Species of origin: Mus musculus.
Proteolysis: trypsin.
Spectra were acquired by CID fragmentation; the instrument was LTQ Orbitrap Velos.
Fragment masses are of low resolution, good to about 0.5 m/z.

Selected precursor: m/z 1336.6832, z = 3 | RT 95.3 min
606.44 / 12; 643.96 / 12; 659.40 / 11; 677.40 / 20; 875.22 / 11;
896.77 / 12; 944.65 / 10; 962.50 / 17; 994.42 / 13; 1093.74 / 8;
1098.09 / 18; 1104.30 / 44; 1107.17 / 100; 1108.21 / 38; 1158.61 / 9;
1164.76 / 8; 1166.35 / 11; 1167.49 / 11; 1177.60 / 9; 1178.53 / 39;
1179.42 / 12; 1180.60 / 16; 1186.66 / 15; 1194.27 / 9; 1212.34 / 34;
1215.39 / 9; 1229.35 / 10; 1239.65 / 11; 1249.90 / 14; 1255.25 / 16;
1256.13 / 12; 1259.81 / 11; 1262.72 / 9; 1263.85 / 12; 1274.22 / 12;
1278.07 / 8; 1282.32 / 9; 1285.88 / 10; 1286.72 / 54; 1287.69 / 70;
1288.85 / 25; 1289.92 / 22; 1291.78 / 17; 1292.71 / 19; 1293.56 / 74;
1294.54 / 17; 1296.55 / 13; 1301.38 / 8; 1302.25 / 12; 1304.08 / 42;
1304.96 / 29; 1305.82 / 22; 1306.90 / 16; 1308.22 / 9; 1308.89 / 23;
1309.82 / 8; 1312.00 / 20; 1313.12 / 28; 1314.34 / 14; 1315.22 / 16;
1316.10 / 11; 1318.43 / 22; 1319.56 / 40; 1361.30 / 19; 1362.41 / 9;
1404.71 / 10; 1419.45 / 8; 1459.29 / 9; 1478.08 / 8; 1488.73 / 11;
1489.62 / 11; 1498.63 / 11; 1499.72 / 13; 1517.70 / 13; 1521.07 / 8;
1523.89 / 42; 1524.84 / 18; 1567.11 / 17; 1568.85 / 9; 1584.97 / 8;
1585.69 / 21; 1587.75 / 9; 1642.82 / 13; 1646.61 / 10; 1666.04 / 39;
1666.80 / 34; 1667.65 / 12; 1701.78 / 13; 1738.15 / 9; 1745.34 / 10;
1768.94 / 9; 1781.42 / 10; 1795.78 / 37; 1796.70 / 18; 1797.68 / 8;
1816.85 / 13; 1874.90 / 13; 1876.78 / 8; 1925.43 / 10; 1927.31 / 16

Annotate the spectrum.
1286.72: y6, 1874.90: y11, 1107.17: y14++, 1212.34: y16++, 1313.12: y18++, 1361.30: y19++, 1523.89: y21++, 1567.11: y22++, 1666.04: y24++, 1701.78: y25++, 1745.34: y26++, 606.44: b4, 677.40: b5, 962.50: b8, 1287.69: b10, 1498.63: b12, 1585.69: b13, 1795.78: b15, 659.40: b5-H2O, 1816.85: b28++ or y28++, 1288.85: b10 isotope, 1499.72: b12 isotope, 1796.70: b15 isotope

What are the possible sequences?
{"[+229.1629]-FAASAPTSPC[+125.0477]PNSPLPQLSSC[+125.0477]GEPC[+125.0477]VEK[+229.1629]K[+229.1629]": "99%"}

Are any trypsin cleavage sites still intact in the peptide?
1, after K28.

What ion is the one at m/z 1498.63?
Assignment for m/z 1498.63: b12, i.e. the first 12 residues (FAASAPTSPCPN), charge 1+.

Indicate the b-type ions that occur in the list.
b4, b5, b8, b10, b12, b13 and b15.